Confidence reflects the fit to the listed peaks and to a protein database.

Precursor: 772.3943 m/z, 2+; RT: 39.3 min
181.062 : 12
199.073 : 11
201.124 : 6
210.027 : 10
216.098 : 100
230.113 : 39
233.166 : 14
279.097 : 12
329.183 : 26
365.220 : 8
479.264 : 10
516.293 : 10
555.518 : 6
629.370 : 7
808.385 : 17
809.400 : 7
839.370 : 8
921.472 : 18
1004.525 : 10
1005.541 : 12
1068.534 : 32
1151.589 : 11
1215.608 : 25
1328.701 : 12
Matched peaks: 365.220 = y3 | 479.264 = y4 | 808.385 = y7 | 921.472 = y8 | 1068.534 = y9 | 1215.608 = y10 | 1328.701 = y11 | 216.098 = b2 | 329.183 = b3 | 199.073 = b2-NH3
Likeliest peptide: SQIFFIDDVNAFK
Posterior probability: 99%
Also possible: none
PTMs: none
Formula: C73H106N16O21
Monoisotopic mass: 1542.7718 Da
Precursor error: +1.4 ppm
Intensity explained: 61%
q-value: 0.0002
Stretches of unproven order: S1-Q2, D7-V9, A11-K13

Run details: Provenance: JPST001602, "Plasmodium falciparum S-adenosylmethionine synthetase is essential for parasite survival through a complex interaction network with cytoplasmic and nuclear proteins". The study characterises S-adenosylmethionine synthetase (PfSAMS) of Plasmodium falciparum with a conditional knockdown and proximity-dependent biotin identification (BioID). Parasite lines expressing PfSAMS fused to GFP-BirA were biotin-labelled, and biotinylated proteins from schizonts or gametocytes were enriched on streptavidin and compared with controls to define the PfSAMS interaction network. The sample: organism: Plasmodium falciparum; strain: NF54; extract: streptavidin pull-down of biotinylated proteins; method: nanoLC-MS/MS Orbitrap Exploris 480 DDA positive mode. Proteins were digested with trypsin. For these spectra the fragmentation method was HCD.